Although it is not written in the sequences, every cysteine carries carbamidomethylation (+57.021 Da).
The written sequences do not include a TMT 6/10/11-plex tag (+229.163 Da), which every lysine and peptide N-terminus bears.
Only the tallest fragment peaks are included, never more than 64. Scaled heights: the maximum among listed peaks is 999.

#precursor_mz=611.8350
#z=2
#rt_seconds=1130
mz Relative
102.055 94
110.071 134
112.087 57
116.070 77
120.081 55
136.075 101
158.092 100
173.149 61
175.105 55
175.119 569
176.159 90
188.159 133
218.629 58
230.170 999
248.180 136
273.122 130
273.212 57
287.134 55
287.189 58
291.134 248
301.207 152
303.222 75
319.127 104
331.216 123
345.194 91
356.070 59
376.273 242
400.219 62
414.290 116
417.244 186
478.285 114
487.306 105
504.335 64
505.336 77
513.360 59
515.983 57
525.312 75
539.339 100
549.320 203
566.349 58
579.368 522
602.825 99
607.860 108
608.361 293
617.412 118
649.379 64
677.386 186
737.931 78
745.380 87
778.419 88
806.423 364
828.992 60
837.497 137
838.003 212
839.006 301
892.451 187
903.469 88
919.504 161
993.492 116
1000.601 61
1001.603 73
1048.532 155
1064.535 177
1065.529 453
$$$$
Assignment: TFAQELER
Estimated confidence: almost certain
Formula: C51[13C]4H88N13[15N]O17; Calculated monoisotopic mass: 1221.6556 Da; Precursor error: -0.2 ppm; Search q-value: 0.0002; From protein: Myosin motor domain-containing protein (A0A8V1AK17); Position in protein: 394-401; Neutral mass: 1221.655 Da; Stretches of unproven order: none
Assignments: 102.055 = imm(E) | 112.087 = imm(R-NH3) | 120.081 = imm(F) | 158.092 = y1-NH3 | 175.119 = y1 | 230.170 = intact tag | 287.134 = y2-NH3 | 303.222 = a1 | 331.216 = b1 | 400.219 = y3-NH3 | 417.244 = y3 | 478.285 = b2 | 549.320 = b3 | 602.825 = parent-H2O^2+ | 677.386 = b4 | 745.380 = y6 | 806.423 = b5 | 892.451 = y7 | 919.504 = b6

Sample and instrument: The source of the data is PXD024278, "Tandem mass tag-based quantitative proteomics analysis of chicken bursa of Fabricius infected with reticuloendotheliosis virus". In terms of species, the sample is from Gallus gallus. The study examines how reticuloendotheliosis virus infection changes the proteome of the chicken bursa of Fabricius over time. Uninfected control chickens were compared with chickens 7, 14, 21 and 28 days after intraperitoneal infection, three chickens per group, using TMT labelling with all groups pooled in each multiplexed set. The sample: strain: specific-pathogen-free chicken; material: bursa of Fabricius; fraction: 5. Protease: trypsin. The instrument was Q Exactive Plus, and the fragmentation method was HCD.